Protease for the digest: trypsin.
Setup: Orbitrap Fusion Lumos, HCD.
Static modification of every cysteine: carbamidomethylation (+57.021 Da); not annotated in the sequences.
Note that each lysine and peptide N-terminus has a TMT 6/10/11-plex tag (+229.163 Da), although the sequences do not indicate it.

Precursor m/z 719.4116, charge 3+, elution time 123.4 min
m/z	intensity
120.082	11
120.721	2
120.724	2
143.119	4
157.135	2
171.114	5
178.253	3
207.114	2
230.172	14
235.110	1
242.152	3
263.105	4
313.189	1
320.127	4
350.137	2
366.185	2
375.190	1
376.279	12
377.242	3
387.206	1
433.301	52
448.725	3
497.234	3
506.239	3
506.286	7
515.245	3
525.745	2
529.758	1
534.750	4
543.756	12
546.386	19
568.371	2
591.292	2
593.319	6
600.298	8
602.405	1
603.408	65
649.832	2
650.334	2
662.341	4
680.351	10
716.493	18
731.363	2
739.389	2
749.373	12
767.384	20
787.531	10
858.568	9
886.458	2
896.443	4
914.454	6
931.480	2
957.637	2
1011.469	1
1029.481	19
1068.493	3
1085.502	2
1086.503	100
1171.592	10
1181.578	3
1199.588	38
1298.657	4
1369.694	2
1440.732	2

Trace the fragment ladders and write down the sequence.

Precursor at m/z 719.4116 and 3+, hence neutral mass 2155.213 Da.

The y series goes from the C-terminus, and its starting value is water plus a proton (19.018):
y1 376.279: +357.261 = K(+229.16)
y2 433.301: +57.022 = G
y3 546.386: +113.085 = L/I
y4 603.408: +57.022 = G
y5 716.493: +113.085 = L/I
y6 787.531: +71.038 = A
y7 858.568: +71.037 = A
y8 957.637: +99.069 = V
Gap from the last y ion to MH+: 1198.58 = an unassigned stretch

b-ion ladder, read starting at the N-terminus, from a single proton (1.007):
b1 377.242: +376.235 = F with the terminal +229.16
b2 506.286: +129.044 = E
b3 593.319: +87.033 = S
b4 680.351: +87.032 = S
b5 767.384: +87.033 = S
b6 914.454: +147.070 = F
b7 1029.481: +115.027 = D
b8 1086.503: +57.022 = G
b9 1199.588: +113.085 = L/I
b10 1298.657: +99.069 = V
b11 1369.694: +71.037 = A
b12 1440.732: +71.038 = A

The match is the peptide FESSSFDGLVAAIGLGK. Its calculated mass is 2155.193 Da. The mass differences alone cannot distinguish L from I.

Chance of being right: 99%
Annotated peaks:
y1+ 376.28
y2+ 433.30
y3+ 546.39
y4+ 603.41
y5+ 716.49
y6+ 787.53
y7+ 858.57
y8+ 957.64
b1+ 377.24
b2+ 506.29
b3+ 593.32
b4+ 680.35
b5+ 767.38
b6+ 914.45
b7+ 1029.48
b8+ 1086.50
b9+ 1199.59
b10+ 1298.66
b11+ 1369.69
b12+ 1440.73
b4-H2O+ 662.34
b5-H2O+ 749.37
b6-H2O+ 896.44
b7-H2O+ 1011.47
b8-H2O+ 1068.49
b9-H2O+ 1181.58
a5+ 739.39
a6+ 886.46
a9+ 1171.59
internal GL-CO 143.12
internal GL 171.11
internal SF-CO 207.11
internal SF 235.11
internal VAA 242.15
internal FD 263.11
internal AAIG 313.19
internal FDG 320.13
internal SFD 350.14
imm. F 120.08
tag ion 230.17